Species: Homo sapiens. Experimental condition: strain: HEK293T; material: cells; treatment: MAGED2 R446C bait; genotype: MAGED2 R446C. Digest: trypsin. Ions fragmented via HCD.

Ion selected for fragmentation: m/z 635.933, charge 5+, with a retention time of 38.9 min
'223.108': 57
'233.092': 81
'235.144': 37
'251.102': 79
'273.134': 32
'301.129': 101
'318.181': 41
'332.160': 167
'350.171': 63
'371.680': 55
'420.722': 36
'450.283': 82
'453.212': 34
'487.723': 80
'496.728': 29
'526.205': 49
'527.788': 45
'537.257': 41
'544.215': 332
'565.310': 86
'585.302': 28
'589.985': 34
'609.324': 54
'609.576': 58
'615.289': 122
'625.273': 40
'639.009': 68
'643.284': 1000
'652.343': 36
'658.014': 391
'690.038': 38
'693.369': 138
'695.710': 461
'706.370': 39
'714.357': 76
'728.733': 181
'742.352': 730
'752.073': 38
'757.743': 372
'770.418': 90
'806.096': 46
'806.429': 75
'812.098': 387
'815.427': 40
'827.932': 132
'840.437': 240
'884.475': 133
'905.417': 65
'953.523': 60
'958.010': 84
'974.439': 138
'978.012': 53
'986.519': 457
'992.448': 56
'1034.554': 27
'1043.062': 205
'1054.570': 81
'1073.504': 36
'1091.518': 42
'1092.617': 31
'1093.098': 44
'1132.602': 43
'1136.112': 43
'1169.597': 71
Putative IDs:
1. HYAGDVVYSVIGFIDKNKDTLFQDFKR (confidence 99%)
Mods: none
Elemental formula: C147H219N37O42
Calculated mass: 3174.6138 Da
Bond coverage: 20 of 26
Species: Homo sapiens
Stretches of unproven order: H1-Y2, A3-D5, N17-K18, F25-R27
Interpreted peaks: 450.283 [y3], 565.310 [y4], 693.369 [y5], 840.437 [y6], 420.722 [y6²⁺], 953.523 [y7], 1054.570 [y8], 527.788 [y8²⁺], 1169.597 [y9], 585.302 [y9²⁺], 706.370 [y11²⁺], 770.418 [y12²⁺], 827.932 [y13²⁺], 884.475 [y14²⁺], 589.985 [y14³⁺], 958.010 [y15²⁺], 639.009 [y15³⁺], 986.519 [y16²⁺], 658.014 [y16³⁺], 1043.062 [y17²⁺], 695.710 [y17³⁺], 728.733 [y18³⁺], 1136.112 [y19²⁺], 757.743 [y19³⁺], 812.098 [y20³⁺], 301.129 [b2], 544.215 [b5], 643.284 [b6], 742.352 [b7], 371.680 [b7²⁺], 905.417 [b8], 453.212 [b8²⁺], 992.448 [b9], 496.728 [b9²⁺], 1091.518 [b10], 978.012 [y16-NH3²⁺], 1034.554 [y17-NH3²⁺], 526.205 [b5-H2O], 625.273 [b6-H2O], 974.439 [b9-H2O], 487.723 [b9-H2O²⁺], 1073.504 [b10-H2O], 537.257 [b10-H2O²⁺], 273.134 [a2], 615.289 [a6], 714.357 [a7], 223.108 [int. YS-CO], 233.092 [int. YS-H2O], 251.102 [int. YS], 318.181 [int. IGF], 332.160 [int. VYS-H2O], 350.171 [int. VYS]